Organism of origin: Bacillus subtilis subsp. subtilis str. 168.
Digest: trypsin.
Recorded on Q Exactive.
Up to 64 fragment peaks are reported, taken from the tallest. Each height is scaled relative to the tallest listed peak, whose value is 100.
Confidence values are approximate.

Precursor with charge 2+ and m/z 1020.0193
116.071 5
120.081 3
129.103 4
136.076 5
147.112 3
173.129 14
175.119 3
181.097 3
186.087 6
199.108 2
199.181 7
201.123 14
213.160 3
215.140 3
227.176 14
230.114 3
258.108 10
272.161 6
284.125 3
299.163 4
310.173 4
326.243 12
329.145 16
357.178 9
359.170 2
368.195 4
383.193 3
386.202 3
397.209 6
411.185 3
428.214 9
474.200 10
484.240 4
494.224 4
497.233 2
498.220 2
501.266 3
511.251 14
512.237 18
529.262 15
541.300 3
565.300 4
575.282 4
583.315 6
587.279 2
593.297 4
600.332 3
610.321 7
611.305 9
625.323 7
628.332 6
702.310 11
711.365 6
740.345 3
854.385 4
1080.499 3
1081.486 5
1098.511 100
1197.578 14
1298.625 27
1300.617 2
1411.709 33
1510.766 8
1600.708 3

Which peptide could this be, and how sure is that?
SIANE(me)VITVPFNDIDSYK (90%)

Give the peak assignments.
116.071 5 n/a
120.081 3 immonium F
129.103 4 y1-H2O
136.076 5 immonium Y
147.112 3 y1
173.129 14 a2
175.119 3 n/a
181.097 3 n/a
186.087 6 internal-AN
199.108 2 n/a
199.181 7 n/a
201.123 14 b2
213.160 3 internal-VI
215.140 3 internal-IT
227.176 14 n/a
230.114 3 internal-NE(me)-CO
258.108 10 internal-NE(me)
272.161 6 b3
284.125 3 n/a
299.163 4 n/a
310.173 4 y2
326.243 12 n/a
329.145 16 internal-ANE(me)
357.178 9 internal-NE(me)V
359.170 2 internal-PFN
368.195 4 b4-H2O
383.193 3 n/a
386.202 3 b4
397.209 6 y3
411.185 3 n/a
428.214 9 internal-ANE(me)V
474.200 10 internal-PFND
484.240 4 n/a
494.224 4 y4-H2O
497.233 2 n/a
498.220 2 n/a
501.266 3 a5
511.251 14 b5-H2O
512.237 18 y4
529.262 15 b5
541.300 3 n/a
565.300 4 n/a
575.282 4 n/a
583.315 6 n/a
587.279 2 internal-PFNDI
593.297 4 n/a
600.332 3 a6
610.321 7 b6-H2O
611.305 9 b6-NH3
625.323 7 y5
628.332 6 b6
702.310 11 internal-PFNDID
711.365 6 n/a
740.345 3 y6
854.385 4 y7
1080.499 3 y9-H2O
1081.486 5 y9-NH3
1098.511 100 y9
1197.578 14 y10
1298.625 27 y11
1300.617 2 n/a
1411.709 33 y12
1510.766 8 y13
1600.708 3 n/a

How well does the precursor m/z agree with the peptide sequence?
Expected m/z 1020.0202; deviation -0.9 ppm.